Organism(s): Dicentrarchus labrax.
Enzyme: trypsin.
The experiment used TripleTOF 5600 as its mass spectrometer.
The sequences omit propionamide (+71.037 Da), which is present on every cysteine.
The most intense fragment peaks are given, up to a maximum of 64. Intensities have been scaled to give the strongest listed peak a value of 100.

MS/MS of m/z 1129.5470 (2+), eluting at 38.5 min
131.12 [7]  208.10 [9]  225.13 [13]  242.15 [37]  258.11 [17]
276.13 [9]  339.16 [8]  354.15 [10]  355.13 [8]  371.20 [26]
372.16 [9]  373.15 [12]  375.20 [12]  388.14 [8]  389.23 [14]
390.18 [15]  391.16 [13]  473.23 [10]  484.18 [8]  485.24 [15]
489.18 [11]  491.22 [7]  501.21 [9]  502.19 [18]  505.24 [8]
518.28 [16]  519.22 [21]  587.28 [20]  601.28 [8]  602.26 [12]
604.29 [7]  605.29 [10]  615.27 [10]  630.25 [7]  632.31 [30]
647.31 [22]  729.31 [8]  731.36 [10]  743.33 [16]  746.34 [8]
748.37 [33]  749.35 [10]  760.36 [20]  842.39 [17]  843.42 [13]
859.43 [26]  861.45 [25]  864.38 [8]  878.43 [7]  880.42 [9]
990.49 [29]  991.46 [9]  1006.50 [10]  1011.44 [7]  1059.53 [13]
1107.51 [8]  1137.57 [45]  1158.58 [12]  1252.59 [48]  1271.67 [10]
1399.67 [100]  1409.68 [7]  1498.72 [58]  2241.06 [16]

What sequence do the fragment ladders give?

The neutral mass calculated from the precursor m/z 1129.5470 and charge 2+ is 2257.079 Da.

y series | from C-terminus | start H2O + H+ (19.018):
y? 389.23: +370.21 = a gap of unknown composition
y? 518.28: +129.05 = E
y? 647.31: +129.03 = E
y? 748.37: +101.06 = T
y? 861.45: +113.08 = L/I
y? 990.49: +129.04 = E
y? 1137.57: +147.08 = F
y? 1252.59: +115.02 = D
y? 1399.67: +147.08 = F
y? 1498.72: +99.05 = V
The gap from the last y ion to the whole peptide (MH+) is 759.37, which corresponds to a gap of unknown composition

b ions: N-terminus first, starting mass one proton (1.007):
b2 242.15: +241.14 = a gap that may be L/I + Q (this step gives no order)
b4 485.24: +243.09 = a gap that may be D + Q, or E + N, or G + W (this step gives no order)
b5 632.31: +147.07 = F
b6 760.36: +128.05 = Q
b7 859.43: +99.07 = V
b8 1006.50: +147.07 = F

That gives <241.14><243.09>FQVFDFELTEE<370.21>; these steps do not settle the rest. I and L are not distinguished.

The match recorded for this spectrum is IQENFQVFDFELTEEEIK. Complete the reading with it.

IQ accounts for the 241.14 gap (calc. 241.143).
EN accounts for the 243.09 gap (calc. 243.086).
EIK accounts for the 370.21 gap (calc. 370.222).
Peptide mass: 2257.079 Da (calculated).

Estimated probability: 0.99
Peak annotations: 225.13 [b2-NH3], 242.15 [b2], 276.13 [internal FQ], 375.20 [internal FQV], 389.23 [y3], 485.24 [b4], 489.18 [internal TEEE], 518.28 [y4], 615.27 [b5-NH3], 632.31 [b5], 647.31 [y5], 743.33 [b6-NH3], 748.37 [y6], 760.36 [b6], 842.39 [b7-NH3], 859.43 [b7], 861.45 [y7], 878.43 [y14-H2O 2+], 990.49 [y8], 1006.50 [b8], 1137.57 [y9], 1252.59 [y10], 1399.67 [y11], 1498.72 [y12]